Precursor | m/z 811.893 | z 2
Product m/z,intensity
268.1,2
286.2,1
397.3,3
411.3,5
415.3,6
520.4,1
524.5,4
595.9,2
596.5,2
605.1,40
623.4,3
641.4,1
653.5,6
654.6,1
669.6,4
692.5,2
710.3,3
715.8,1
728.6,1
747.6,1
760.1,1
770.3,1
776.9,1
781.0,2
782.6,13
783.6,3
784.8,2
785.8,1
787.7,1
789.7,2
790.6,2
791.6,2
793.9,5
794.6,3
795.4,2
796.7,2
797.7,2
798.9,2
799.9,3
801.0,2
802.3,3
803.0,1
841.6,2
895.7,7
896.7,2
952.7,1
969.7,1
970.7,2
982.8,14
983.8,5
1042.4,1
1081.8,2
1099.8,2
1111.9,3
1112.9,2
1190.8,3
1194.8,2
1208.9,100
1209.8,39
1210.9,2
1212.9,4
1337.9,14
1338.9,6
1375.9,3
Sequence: EGVEPESLEELYTK [99%]
Formula: C71H111N15O28
Bonds covered: 10 of 13
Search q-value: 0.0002
Measured neutral mass: 1621.771 Da
Residues the ladder does not order: E1-V3, T13-K14
Peak labels:
  397.3 b4-H2O
  411.3 y3
  415.3 b4
  524.5 y4
  605.1 y10^2
  623.4 b6-H2O
  653.5 y5
  654.6 y5 isotope
  669.6 y11^2
  782.6 y6
  783.6 y6 isotope
  841.6 b8
  895.7 y7
  896.7 y7 isotope
  970.7 b9
  982.8 y8
  983.8 y8 isotope
  1081.8 b10-H2O
  1111.9 y9
  1112.9 y9 isotope
  1190.8 y10-H2O
  1194.8 b11-H2O
  1208.9 y10
  1209.8 y10 isotope
  1212.9 b11
  1337.9 y11
  1338.9 y11 isotope
  1375.9 b12

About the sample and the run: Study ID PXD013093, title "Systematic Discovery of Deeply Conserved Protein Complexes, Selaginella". The sample analysed here came from Selaginella moellendorffii. Sample details: run type: fraction series; material: green tissue; extract: native protein extract, size exclusion chromatography; fraction: SEC fraction 23. enzyme=trypsin. The instrument was Orbitrap Fusion Lumos. The fragment scans are low resolution (about ±0.5 m/z).